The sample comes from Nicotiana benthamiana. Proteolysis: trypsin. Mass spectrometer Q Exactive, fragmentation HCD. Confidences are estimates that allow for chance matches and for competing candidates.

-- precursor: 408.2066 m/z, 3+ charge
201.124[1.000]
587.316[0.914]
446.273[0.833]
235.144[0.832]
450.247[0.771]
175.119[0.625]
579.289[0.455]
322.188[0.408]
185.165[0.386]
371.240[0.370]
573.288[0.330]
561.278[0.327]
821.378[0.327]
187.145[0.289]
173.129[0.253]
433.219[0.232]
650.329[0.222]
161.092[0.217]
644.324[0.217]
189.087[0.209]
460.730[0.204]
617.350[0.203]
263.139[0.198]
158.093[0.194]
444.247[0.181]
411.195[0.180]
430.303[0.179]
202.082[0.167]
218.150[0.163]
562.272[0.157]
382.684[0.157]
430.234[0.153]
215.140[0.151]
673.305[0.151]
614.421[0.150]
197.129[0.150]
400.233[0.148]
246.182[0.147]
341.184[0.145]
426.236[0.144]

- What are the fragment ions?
  158.09: y1-NH3; 175.12: y1; 322.19: y2; 426.24: b4-H2O; 433.22: y3-NH3; 444.25: b4; 450.25: y3; 561.28: y4-H2O; 573.29: b5; 579.29: y4; 644.32: b6; 650.33: y5

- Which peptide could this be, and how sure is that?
  1. KVESEAEQFR: 0.99